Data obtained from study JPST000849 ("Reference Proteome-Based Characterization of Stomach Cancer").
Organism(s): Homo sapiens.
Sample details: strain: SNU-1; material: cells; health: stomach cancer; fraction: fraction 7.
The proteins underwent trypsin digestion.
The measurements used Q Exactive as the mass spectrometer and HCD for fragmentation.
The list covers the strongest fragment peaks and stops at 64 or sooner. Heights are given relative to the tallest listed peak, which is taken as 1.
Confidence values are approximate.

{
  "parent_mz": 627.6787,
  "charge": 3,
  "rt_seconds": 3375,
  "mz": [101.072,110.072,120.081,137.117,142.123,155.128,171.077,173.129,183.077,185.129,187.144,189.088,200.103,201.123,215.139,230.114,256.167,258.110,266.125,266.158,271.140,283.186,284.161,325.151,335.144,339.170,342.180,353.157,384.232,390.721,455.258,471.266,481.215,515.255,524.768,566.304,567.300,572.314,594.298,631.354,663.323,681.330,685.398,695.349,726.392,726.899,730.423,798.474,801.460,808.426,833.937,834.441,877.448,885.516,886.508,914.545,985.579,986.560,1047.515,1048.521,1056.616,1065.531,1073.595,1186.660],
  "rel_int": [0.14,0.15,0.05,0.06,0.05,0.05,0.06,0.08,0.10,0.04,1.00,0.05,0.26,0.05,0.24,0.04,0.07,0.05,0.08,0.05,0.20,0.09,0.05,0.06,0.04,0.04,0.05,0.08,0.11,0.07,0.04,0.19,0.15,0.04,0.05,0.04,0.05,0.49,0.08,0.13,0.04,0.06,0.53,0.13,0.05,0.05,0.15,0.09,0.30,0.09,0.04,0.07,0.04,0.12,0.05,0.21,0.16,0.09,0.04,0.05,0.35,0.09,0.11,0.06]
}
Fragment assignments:
y(1) +K(+8)	155.128
y(2) +Q	283.186
y(3) +T	384.232
y(4) +S	471.266
y(5) +T	572.314
y(6) +I	685.398
y(7) +I	798.474
y(8) +S	885.516
y(9) +T	986.560
y(10) +S	1073.595
y(11) +I	1186.660
y(13)(2+) +HQ	726.392
y(15)(2+) +SQ	833.937
b(2) +TI	215.139
b(6)	695.349
b(7) +I	808.426
y(1)-18	137.117
y(2)-17	266.158
b(3)-18	284.161
b(6)-18(2+)	339.170
b(8)-18	877.448
b(10)-18	1065.531
a(2)	187.144
int(ST-18)	171.077
int(IS-28)	173.129
int(ST)	189.088
int(IS)	201.123
int(TQ)	230.114
int(QH)	266.125
int(SQH-18)	335.144
int(SQH)	353.157
int(SQHQ)	481.215
Q immonium	101.072
H immonium	110.072
y(13)(2+) M+1	726.899
y(15)(2+) M+1	834.441
Proposed sequence: TISQHQISTSIITSTQK(+8) [0.99]
Modifications: a heavy SILAC label on K17
Precursor mass error: +2.6 ppm
Matched intensity: 63%
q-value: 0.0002
Protein match: NADH-ubiquinone oxidoreductase chain 5 (MT-ND5, P03915)
Organism: Homo sapiens
Measured neutral mass: 1880.014 Da
Order not fixed by the main ion series: T1-I2, S3-Q4, H5-Q6